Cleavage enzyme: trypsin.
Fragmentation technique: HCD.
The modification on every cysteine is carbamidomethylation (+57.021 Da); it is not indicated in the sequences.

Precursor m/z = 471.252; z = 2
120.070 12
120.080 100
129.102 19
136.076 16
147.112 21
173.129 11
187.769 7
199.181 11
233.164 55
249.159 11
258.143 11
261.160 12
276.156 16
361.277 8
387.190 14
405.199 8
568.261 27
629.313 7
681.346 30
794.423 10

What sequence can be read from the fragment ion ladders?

Charge 2+ and m/z 471.252 put the neutral mass of the precursor at 940.489 Da.

y fragments, read from the C-terminus, starting with one water and one proton (19.018):
y1 147.112: +128.094 = K
y2 276.156: +129.044 = E
y3 405.199: +129.043 = E
y4 568.261: +163.062 = Y
y5 681.346: +113.085 = L/I
y6 794.423: +113.077 = L/I
Remainder from the last y ion to MH+: 147.07 = F

So the match is FLIYEEK, and its mass works out to 940.491 Da. These steps cannot tell L from I.

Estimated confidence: 99%
Assigned peaks: 147.112 is y1 | 276.156 is y2 | 405.199 is y3 | 568.261 is y4 | 681.346 is y5 | 794.423 is y6 | 261.160 is b2 | 129.102 is y1-H2O | 258.143 is y2-H2O | 387.190 is y3-H2O | 233.164 is a2 | 120.080 is Imm-F | 136.076 is Imm-Y